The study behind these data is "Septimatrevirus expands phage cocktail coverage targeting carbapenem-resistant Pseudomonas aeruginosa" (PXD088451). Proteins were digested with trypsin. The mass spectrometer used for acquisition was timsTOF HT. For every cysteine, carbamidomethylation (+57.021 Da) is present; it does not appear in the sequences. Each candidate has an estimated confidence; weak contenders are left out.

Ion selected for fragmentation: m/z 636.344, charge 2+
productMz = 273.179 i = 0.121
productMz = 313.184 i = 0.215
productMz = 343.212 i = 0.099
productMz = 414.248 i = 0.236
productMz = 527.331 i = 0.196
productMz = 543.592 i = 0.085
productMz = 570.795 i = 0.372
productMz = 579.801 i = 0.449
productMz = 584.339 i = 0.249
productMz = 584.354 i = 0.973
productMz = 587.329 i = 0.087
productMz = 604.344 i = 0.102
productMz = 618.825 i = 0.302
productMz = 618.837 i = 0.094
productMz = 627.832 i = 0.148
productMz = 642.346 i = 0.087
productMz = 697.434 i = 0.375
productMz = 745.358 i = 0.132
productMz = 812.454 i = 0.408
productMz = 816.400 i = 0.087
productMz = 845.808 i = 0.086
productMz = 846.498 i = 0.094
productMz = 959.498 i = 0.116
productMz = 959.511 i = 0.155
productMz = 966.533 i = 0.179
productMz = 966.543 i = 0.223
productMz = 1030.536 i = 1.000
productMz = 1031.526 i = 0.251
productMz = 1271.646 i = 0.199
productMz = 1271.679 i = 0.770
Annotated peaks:
y_3 343.212
y_4 414.248
y_5 527.331
y_6 584.354
y_7 697.434
y_8 812.454
y_9 959.498
y_10 1030.536
y_11²⁺ 579.801
b_3 313.184
b_7 745.358
y_10-CH4SO 966.543
y_11-H2O²⁺ 570.795
p-CH4SO²⁺ 604.344
p-NH3²⁺ 627.832
p 1271.679
ID: IQAM[+15.9949]DIGIAPAR 99%
Formula: C54H94N16O17S
Calculated mass: 1270.6704 Da
Share of listed intensity explained: 74%
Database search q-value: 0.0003
Precursor neutral mass: 1270.673 Da